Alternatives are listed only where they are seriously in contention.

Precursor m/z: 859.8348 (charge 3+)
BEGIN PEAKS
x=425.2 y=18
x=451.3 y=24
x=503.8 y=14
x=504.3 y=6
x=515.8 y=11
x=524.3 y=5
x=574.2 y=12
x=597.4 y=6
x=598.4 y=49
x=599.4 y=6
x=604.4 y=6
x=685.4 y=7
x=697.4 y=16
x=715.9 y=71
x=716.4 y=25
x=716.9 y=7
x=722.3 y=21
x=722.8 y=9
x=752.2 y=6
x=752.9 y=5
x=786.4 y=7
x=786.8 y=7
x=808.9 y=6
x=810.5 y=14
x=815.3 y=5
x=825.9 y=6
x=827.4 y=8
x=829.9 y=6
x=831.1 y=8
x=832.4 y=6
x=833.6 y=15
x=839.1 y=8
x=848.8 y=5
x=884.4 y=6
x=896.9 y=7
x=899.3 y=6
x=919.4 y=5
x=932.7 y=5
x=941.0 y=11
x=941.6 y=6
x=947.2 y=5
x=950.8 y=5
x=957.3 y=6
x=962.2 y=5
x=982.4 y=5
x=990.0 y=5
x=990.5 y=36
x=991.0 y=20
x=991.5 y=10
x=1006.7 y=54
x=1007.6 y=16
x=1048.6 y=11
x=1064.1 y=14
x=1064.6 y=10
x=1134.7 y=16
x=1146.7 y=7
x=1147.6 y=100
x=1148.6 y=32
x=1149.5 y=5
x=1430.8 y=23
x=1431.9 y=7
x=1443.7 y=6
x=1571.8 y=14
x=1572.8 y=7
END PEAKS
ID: [+304.2071]-PPSVFSEVPQAQPVLVFK[+304.2071]
Reliability: 99%
Other contenders: -
Chemical formula: C110[13C]14H195N23[15N]4O31
Explained intensity: 69%
Observed mass: 2576.483 Da
Specificity: one end was not made by the enzyme
Residues the ladder does not order: P1-V4, P9-A11, P13-V14
Fragment annotation: y1 = 451.3 | y2 = 598.4 | y3 = 697.4 | y4 = 810.5 | y6 = 1006.7 | y6(2+) = 503.8 | y7 = 1134.7 | y10 = 1430.8 | y10(2+) = 715.9 | y12(2+) = 829.9 | y14(2+) = 947.2 | b4 = 685.4 | b5 = 832.4 | b6 = 919.4 | b7 = 1048.6 | b8 = 1147.6 | b11 = 1443.7 | b11(2+) = 722.3 | b12 = 1571.8 | b12(2+) = 786.4 | b14(2+) = 884.4 | b15(2+) = 941.0 | b16(2+) = 990.5 | b17(2+) = 1064.1 | b13-H2O(2+) = 825.9 | y2 isotope = 599.4 | y6 isotope = 1007.6 | b8 isotope = 1148.6 | y10 isotope = 1431.9 | b12 isotope = 1572.8

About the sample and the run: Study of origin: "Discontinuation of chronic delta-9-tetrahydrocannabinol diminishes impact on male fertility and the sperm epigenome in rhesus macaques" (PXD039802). The material is from Macaca mulatta. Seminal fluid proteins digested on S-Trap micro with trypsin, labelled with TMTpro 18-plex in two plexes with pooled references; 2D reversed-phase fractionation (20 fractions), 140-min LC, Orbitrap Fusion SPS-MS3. Conditions of this sample: run type: fraction series; material: seminal fluid; mixed conditions: pre-THC, moderate THC, heavy THC and post-discontinuation samples plus pooled reference. The protease here was trypsin. The mass spectrometer used for acquisition was Orbitrap Fusion. Fragment tolerance: 0.5 m/z.